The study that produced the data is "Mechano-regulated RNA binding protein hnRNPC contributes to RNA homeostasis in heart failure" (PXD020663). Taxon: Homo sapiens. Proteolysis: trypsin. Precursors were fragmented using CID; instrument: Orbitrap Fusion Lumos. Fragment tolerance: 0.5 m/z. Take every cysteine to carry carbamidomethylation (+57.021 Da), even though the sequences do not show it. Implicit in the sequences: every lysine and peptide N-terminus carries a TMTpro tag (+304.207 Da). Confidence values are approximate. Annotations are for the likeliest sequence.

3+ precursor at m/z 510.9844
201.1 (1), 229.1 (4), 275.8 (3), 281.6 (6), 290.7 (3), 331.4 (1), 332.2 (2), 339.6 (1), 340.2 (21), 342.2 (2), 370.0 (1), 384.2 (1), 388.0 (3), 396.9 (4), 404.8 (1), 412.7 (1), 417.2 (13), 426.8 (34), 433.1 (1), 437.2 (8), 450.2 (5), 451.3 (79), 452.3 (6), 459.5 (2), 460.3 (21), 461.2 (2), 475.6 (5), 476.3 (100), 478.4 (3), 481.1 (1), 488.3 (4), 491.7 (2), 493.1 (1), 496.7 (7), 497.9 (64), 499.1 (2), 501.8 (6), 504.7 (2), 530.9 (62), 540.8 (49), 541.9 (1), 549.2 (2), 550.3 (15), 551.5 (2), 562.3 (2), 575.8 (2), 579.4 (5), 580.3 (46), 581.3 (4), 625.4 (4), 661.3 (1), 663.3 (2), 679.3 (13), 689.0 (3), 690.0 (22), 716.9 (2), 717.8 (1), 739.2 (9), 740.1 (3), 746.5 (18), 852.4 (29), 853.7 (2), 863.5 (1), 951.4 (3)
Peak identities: b6++ at 476.3, y1 at 451.3, y6-H2O++ at 497.9, b7++ at 540.8, y2 at 580.3, b5++ at 426.8, b5 at 852.4, y3++ at 340.2, y3 at 679.3, y1 isotope at 452.3, y2 isotope at 581.3, y5++ at 478.4, b6 at 951.4, y2++ at 290.7
Proposed sequence: LTGYIVEK, probability 50%; or ITGYIVEK, probability 50%
Neutral mass: 1529.931 Da